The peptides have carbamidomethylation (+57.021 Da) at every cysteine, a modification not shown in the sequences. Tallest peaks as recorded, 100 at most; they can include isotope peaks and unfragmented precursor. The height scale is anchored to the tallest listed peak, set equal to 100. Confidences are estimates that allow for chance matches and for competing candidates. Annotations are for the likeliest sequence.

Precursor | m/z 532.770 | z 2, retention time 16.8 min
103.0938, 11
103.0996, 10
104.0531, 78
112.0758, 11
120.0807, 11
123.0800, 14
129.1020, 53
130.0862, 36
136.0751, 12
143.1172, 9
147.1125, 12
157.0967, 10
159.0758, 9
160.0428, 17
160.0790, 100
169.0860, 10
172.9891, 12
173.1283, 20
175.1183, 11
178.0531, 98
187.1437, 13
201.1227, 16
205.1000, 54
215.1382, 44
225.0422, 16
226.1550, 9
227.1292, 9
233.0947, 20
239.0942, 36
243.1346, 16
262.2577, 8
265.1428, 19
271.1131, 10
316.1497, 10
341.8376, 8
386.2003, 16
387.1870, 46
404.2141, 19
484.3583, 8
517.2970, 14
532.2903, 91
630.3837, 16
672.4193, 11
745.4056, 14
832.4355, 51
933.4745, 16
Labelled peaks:
  147.1125 y1
  404.2141 y3
  517.2970 y4
  630.3837 y5
  745.4056 y6
  832.4355 y7
  933.4745 y8
  233.0947 b2
  129.1020 y1-H2O
  130.0862 y1-NH3
  386.2003 y3-H2O
  387.1870 y3-NH3
  205.1000 a2
  316.1497 SDL internal
  104.0531 imm. M
Top candidate: MTSDLIQEK, 99%
Chemical formula: C44H77N11O17S; Bonds covered: 7 of 8; Source protein: Putative malate dehydrogenase 1B (MDH1B, Q5I0G3); Residues: 446-454; Protein's organism: Homo sapiens; Order not fixed by the main ion series: Q7-E8

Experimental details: Sample species: Homo sapiens. Part of the Human Proteome Project chromosome-centric effort to find missing proteins in ejaculated human spermatozoa. Sperm proteins were fractionated and analysed by shotgun LC-MS/MS, with candidate missing proteins validated by targeted LC-SRM and antibody-based methods. Conditions of this sample: material: ejaculated spermatozoa. Peptides were generated by digestion with trypsin. Fragmented by HCD.